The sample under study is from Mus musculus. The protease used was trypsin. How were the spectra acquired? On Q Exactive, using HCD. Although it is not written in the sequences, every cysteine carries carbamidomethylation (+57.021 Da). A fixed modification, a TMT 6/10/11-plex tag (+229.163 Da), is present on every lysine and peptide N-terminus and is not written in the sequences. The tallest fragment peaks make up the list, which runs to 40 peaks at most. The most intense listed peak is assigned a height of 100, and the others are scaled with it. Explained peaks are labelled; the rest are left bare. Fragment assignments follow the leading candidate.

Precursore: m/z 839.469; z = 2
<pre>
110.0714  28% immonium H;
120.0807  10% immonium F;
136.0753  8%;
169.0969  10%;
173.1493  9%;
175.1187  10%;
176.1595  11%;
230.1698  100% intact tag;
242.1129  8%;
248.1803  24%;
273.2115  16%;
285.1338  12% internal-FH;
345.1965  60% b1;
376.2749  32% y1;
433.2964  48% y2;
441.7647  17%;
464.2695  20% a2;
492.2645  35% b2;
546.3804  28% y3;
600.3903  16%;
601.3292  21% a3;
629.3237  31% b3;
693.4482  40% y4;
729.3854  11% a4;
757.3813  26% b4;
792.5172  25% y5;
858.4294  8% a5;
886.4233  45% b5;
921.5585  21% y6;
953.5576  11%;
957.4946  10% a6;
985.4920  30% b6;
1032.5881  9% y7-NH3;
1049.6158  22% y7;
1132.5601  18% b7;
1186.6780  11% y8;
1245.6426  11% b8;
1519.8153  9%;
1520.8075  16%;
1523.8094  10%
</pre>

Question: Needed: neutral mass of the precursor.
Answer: Taking the proton mass 1.00728 off the m/z and then multiplying by 2 gives 1676.923 Da.

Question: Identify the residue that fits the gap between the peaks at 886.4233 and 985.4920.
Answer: gap=99.0687; residue=valine (V); residue mass=99.0684

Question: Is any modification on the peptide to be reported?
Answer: The answer is no.

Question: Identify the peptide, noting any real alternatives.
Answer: DFHQEVFLGK
Confidence in the match: 0.99

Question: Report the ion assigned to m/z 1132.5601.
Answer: m/z 1132.5601: b7, the first 7 residues (DFHQEVF), charge 1+.

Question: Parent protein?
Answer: 45 kDa calcium-binding protein (Sdf4, Q61112), residues 75 to 84.

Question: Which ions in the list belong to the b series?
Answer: b1, b2, b3, b4, b5, b6, b7 and b8.

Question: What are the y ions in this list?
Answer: y1, y2, y3, y4, y5, y6, y7 and y8.